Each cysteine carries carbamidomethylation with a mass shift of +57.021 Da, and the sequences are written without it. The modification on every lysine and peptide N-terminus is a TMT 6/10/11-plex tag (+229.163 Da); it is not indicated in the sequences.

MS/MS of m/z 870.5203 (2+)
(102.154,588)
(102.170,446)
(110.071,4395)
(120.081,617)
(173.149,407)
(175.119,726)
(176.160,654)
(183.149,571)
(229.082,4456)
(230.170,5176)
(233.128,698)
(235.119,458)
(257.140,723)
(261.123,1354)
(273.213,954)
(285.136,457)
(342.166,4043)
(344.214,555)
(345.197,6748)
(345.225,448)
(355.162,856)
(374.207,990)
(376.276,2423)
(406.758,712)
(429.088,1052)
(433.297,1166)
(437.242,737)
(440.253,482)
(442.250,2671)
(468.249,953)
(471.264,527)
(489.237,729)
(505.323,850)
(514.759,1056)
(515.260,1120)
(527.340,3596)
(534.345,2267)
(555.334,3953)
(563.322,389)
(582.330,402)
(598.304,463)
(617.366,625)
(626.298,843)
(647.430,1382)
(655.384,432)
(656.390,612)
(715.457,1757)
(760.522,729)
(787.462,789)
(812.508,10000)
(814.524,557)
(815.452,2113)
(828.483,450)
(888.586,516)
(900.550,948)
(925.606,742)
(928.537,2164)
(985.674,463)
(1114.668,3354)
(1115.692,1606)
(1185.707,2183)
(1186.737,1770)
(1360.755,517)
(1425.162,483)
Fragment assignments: y1 = 376.276 | y2 = 505.323 | y4 = 715.457 | y5 = 812.508 | y5++ = 406.758 | y8 = 1185.707 | b1 = 345.197 | b2 = 442.250 | b3 = 555.334 | b5 = 815.452 | b6 = 928.537 | a3 = 527.340 | PY-CO internal = 233.128 | PY internal = 261.123 | IPY internal = 374.207 | PPLE internal = 437.242 | PIPY internal = 471.264 | intact tag = 230.170
Top hit: DPIPYLPPLEK
Estimated confidence: 99%
PTMs: only the fixed ones | Elemental formula: C78[13C]8H136N14[15N]2O21 | Theoretical neutral mass: 1739.0275 Da | Error: -0.8 ppm | Observed mass: 1739.026 Da | Order not shown by the fragments: P4-Y5, P8-L9

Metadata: The origin of the sample is Rattus norvegicus. Recorded for this sample: strain: INS-1E; material: cell lysate; medium: Krebs-Ringer bicarbonate HEPES buffer; multiplexed conditions: high glucose 16.7 mM and low glucose 2.5 mM at 5, 30 and 60 min. Enzyme: trypsin. MS/MS acquired on LTQ Orbitrap Elite.